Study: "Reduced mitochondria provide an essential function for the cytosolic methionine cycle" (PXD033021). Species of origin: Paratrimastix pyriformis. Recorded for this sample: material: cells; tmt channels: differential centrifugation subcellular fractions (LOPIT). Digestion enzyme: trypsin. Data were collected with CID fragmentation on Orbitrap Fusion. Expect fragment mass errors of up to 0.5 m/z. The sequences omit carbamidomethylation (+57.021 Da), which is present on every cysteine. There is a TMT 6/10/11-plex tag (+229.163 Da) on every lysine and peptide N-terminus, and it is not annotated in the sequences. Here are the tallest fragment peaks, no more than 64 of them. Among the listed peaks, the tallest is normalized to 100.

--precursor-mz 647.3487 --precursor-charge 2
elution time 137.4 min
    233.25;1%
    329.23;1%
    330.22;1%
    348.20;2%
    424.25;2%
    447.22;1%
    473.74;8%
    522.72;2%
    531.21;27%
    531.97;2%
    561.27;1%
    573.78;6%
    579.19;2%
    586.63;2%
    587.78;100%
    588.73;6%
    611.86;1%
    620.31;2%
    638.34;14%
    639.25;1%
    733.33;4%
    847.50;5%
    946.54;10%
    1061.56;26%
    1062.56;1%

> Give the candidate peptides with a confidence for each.
1) FDGALNVDIT (very high)

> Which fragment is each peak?
y2 233.25 | y3 348.20 | y4 447.22 | b3-H2O 531.21 | b4 620.31 | parent-H2O++ 638.34 | b5 733.33 | b6 847.50 | b7 946.54 | b8 1061.56 | b8 13C 1062.56

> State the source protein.
Tubulin alpha chain (PAPYR_3322, A0ABQ8UMB2), residues 244 to 253.

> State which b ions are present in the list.
b4, b5, b6, b7 and b8.